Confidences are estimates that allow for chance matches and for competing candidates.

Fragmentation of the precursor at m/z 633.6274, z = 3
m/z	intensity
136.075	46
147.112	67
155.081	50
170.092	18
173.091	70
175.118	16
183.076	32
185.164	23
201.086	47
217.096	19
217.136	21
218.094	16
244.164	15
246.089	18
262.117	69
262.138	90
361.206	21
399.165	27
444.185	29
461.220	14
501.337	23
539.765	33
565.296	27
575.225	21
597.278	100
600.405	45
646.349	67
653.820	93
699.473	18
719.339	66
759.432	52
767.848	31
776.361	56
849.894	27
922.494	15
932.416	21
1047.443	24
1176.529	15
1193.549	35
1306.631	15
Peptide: EAFNMIDQNRDGFVDK - 99%
Modified residues: none
Chemical formula: C81H123N23O28S
Monoisotopic mass: 1897.8629 Da
Bonds covered: 10 of 15
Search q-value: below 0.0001
Protein: Myosin, light chain 12, genome duplicate 1 (myl12.1, A0A671TVD2)
Position in protein: 36-51
Protein's organism: Sparus aurata
Neutral mass: 1897.860 Da
Peak labels:
597.278,y10++
653.820,y11++
262.138,y2+
173.091,a2+
262.117,internal FN
147.112,y1+
719.339,y12++
776.361,y13++
201.086,b2+
1193.549,y10+
539.765,y9++
183.076,b2-H2O+
767.848,y13-NH3++
444.185,b4-H2O+
565.296,y5+
849.894,y14++
361.206,y3+
575.225,b5-H2O+
246.089,internal NM
218.094,internal NM-CO
1176.529,y10-NH3+
1306.631,y11+

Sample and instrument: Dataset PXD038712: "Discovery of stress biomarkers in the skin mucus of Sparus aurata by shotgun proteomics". Origin (species): Sparus aurata. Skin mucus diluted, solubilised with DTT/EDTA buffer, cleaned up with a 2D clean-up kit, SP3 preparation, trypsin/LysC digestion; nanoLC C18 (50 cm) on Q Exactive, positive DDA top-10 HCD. Recorded for this sample: material: skin mucus; treatment: hypoxia. Digestion enzyme: trypsin. The mass spectrometer used for acquisition was Q Exactive.